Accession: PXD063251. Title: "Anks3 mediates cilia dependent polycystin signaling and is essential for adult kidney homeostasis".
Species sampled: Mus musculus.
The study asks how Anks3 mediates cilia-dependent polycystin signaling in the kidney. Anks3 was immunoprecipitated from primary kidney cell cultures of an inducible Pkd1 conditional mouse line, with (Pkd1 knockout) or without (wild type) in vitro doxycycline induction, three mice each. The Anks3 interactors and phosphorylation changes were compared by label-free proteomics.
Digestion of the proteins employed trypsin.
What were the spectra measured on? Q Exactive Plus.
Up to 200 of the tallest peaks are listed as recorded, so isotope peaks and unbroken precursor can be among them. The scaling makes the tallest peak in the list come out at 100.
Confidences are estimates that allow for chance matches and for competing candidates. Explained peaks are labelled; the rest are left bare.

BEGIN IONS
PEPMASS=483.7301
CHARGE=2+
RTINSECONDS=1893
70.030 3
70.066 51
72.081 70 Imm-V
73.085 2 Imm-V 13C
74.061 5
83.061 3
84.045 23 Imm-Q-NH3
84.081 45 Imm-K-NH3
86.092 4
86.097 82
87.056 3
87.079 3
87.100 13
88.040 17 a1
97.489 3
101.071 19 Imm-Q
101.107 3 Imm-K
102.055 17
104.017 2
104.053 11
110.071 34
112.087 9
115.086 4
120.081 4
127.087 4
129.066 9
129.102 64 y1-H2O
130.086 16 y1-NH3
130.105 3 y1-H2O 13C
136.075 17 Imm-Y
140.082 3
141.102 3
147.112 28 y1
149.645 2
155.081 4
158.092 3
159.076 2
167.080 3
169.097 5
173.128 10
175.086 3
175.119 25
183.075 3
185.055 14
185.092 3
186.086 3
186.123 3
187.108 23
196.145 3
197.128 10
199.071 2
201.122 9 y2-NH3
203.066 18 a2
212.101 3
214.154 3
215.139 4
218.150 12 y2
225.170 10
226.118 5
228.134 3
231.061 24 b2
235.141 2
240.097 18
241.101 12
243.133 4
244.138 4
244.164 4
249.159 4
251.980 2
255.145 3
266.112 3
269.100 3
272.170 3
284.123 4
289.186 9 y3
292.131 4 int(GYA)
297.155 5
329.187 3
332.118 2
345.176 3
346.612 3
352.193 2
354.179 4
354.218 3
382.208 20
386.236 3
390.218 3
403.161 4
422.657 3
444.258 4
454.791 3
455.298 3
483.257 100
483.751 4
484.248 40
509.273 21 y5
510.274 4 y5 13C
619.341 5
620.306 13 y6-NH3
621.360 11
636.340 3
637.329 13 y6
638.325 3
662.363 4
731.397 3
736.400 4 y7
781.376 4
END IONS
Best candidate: DDVQGYAAK
Probability: 99%
Could also be: -
Modifications: none
Chemical formula: C41H63N11O16
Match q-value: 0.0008
Neutral mass: 965.446 Da
Order not fixed by the main ion series: G5-Y6